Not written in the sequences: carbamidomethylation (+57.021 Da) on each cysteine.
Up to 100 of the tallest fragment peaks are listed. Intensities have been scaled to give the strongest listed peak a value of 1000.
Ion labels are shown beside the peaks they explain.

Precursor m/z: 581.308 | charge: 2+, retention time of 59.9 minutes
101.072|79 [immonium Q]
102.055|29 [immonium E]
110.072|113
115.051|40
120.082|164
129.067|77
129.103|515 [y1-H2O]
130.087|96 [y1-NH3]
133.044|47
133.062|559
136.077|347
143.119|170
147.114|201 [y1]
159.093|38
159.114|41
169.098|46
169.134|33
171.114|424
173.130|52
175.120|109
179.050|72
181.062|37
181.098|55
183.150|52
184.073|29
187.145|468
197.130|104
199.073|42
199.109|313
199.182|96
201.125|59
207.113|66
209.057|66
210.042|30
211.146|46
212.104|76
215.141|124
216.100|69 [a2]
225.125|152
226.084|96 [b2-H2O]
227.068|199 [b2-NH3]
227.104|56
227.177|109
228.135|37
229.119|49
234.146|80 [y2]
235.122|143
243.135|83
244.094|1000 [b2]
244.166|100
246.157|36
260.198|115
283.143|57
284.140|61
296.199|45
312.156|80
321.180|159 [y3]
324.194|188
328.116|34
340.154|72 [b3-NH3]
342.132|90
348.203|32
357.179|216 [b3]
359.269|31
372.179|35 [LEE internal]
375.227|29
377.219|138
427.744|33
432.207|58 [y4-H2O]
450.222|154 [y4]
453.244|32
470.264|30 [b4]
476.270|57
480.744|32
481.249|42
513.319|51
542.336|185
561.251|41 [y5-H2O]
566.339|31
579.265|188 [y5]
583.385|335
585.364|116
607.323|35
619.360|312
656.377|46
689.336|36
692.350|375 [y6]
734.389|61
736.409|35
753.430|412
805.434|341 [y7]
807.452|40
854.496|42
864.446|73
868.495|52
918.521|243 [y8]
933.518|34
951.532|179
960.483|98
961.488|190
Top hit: DQLLLEESSK - 0.99
Bonds covered: 8 of 9; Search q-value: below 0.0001

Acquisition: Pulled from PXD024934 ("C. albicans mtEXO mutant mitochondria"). The sample is from Candida albicans. The sample: material: isolated mitochondria; extract: FASP trypsin digest. Digestion: trypsin. Acquisition: HCD on LTQ Orbitrap Elite.